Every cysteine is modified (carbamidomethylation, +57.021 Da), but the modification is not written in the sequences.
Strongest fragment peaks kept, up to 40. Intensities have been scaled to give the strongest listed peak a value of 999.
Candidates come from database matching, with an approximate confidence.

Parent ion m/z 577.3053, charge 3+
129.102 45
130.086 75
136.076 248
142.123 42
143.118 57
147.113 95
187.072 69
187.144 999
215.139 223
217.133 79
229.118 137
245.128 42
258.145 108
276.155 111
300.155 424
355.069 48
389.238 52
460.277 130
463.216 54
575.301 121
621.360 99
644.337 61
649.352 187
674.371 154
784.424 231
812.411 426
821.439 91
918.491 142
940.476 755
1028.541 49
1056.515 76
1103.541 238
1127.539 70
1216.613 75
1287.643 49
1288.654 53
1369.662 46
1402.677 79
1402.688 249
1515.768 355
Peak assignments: no assignments
Rank 1: unidentified
Measured neutral mass: 1728.894 Da

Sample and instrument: Organism: Sordaria macrospora. The sample: material: mycelium; medium: biomalt maize medium (BMM), liquid; time: 3 days growth; extract: anti-TagRFP-T pulldown, in-gel tryptic digest. Peptides were generated by digestion with trypsin. Instrument: Q Exactive HF. Fragment m/z values are singly charged equivalents where a charge could be assigned, and as recorded otherwise.